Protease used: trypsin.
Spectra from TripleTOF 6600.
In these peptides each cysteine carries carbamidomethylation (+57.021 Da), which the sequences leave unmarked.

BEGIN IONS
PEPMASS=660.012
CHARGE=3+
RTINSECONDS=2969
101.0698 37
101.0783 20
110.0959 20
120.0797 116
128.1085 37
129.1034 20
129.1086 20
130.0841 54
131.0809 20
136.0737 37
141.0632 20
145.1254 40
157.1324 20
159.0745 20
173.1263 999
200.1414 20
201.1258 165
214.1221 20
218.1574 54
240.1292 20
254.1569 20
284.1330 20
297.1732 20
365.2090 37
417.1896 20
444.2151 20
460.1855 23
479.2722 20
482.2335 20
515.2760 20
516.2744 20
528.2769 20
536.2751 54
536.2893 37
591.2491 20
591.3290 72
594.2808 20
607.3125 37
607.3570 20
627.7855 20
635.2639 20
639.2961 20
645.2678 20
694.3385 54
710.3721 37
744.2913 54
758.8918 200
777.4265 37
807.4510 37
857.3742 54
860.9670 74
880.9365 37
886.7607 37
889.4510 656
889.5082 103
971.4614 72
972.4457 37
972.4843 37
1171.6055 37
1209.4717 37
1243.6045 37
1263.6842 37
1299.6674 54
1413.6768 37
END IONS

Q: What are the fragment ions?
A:
218.1574 y_2
365.2090 y_3
479.2722 y_4
240.1292 y_4^2+
536.2893 y_5
607.3125 y_6
694.3385 y_7
807.4510 y_8
1263.6842 y_12
710.3721 y_13^2+
758.8918 y_14^2+
860.9670 y_16^2+
889.4510 y_17^2+
201.1258 b_2
1171.6055 b_11
880.9365 b_17^2+
129.1034 y_1-H2O
130.0841 y_1-NH3
200.1414 y_2-H2O
444.2151 b_5-H2O
173.1263 a_2
131.0809 SA-CO internal
141.0632 SA-H2O internal
159.0745 SA internal
214.1221 VGG internal
120.0797 imm(F)

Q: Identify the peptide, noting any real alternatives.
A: {"TVGGFPRPLMDLSAGNFAK": 0.99}

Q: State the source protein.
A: RRM domain-containing protein (VITISV_023045, A5AXH5), residues 649 to 667; number of other genes with the same peptide: 2.

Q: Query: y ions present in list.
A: y2, y3, y4, y5, y6, y7, y8, y12, y13, y14, y16 and y17.

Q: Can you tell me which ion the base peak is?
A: m/z 173.1263: a_2, the first 2 residues (TV), charge 1+, minus CO.